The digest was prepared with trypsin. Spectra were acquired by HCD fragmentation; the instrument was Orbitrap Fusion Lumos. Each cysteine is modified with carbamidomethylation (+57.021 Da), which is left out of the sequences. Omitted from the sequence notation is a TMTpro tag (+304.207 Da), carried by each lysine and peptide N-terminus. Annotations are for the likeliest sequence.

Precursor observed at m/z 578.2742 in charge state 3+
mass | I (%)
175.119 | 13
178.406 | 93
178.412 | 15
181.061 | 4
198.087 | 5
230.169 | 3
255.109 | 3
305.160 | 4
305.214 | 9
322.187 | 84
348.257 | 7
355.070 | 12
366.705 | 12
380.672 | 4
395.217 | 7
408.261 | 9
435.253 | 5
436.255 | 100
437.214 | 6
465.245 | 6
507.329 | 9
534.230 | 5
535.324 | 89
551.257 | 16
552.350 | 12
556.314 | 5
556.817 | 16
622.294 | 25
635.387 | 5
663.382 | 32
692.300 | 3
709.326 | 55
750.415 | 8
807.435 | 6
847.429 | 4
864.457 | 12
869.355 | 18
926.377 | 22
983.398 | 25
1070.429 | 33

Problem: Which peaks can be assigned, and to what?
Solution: y1+ 175.119, y2+ 322.187, y3+ 437.214, y4+ 551.257, y5+ 622.294, y6+ 709.326, y7+ 869.355, y8+ 926.377, y9+ 983.398, y10+ 1070.429, b1+ 436.255, b2+ 535.324, b3+ 663.382, b4+ 750.415, b5+ 807.435, b6+ 864.457, y2-NH3+ 305.160, y4-NH3+ 534.230, y6-NH3+ 692.300, b6-NH3+ 847.429, a1+ 408.261, a2+ 507.329, a3+ 635.387, cleaved tag 305.214

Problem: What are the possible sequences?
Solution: MVQSGGCSANDFR
Probability correct: 0.99
Lower-ranked matches: none